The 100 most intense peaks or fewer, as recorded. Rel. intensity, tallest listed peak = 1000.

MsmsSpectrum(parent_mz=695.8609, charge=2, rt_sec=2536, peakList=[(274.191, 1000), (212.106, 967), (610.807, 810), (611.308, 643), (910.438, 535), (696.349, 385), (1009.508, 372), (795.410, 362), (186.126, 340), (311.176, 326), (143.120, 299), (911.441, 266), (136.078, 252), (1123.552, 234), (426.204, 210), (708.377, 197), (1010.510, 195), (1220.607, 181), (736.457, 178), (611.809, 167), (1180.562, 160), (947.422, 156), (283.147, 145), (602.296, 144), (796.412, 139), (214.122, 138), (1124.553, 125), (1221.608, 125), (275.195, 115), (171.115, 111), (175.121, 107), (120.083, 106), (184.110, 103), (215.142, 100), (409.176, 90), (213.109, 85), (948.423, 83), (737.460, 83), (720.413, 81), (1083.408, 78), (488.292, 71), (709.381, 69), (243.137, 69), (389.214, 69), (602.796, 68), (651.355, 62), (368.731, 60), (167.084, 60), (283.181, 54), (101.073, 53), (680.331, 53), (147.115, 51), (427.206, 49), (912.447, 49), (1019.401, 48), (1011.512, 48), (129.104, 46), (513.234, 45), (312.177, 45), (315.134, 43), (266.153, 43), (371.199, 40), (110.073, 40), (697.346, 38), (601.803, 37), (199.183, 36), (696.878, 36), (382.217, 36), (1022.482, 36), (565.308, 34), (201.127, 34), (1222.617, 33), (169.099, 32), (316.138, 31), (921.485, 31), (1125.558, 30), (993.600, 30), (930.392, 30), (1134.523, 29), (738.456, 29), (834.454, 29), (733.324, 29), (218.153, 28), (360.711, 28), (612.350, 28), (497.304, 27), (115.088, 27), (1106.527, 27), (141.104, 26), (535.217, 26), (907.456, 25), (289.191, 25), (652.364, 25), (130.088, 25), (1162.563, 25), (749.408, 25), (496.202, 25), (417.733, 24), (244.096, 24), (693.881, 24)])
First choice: AVPNVDSGYVDVR
Assignment confidence: firm, 99%
Molecular formula: C60H95N17O21
Calculated monoisotopic mass: 1389.6888 Da
Precursor mass error: +13.2 ppm
Bond coverage: 10 of 12
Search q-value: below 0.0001
Source protein: Nucleoside-diphosphate-sugar epimerase (C122C_1118, A0ABM9UZK0)
Protein's organism: Leuconostoc gasicomitatum
Observed mass: 1389.707 Da
Annotation: 136.078: immonium Y | 143.120: a2 | 171.115: b2 | 175.121: y1 | 184.110: int PN-28 | 186.126: int NV-28 | 212.106: int PN | 213.109: int PN 13C | 214.122: int NV | 274.191: y2 | 275.195: y2 13C | 311.176: int VPN | 312.177: int VPN 13C | 382.217: b4 | 426.204: int PNVD | 427.206: int PNVD 13C | 488.292: y4 | 513.234: int PNVDS | 601.803: y11-18^2 | 602.296: y11-17^2 | 602.796: y11-17^2 13C | 610.807: y11^2 | 611.308: y11^2 13C | 611.809: y11^2 13C2 | 651.355: y5 | 652.364: y5 13C | 708.377: y6 | 709.381: y6 13C | 795.410: y7 | 796.412: y7 13C | 910.438: y8 | 911.441: y8 13C | 912.447: y8 13C2 | 1009.508: y9 | 1010.510: y9 13C | 1011.512: y9 13C2 | 1106.527: y10-17 | 1123.552: y10 | 1124.553: y10 13C | 1125.558: y10 13C2 | 1220.607: y11 | 1221.608: y11 13C | 1222.617: y11 13C2

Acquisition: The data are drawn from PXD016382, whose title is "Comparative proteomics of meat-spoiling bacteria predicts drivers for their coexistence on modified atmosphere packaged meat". Sample conditions: material: bacterial cells; medium: meat simulation medium; time: exponential growth phase. Proteolysis was carried out with trypsin. MS instrument: Q Exactive HF-X | fragmentation: HCD.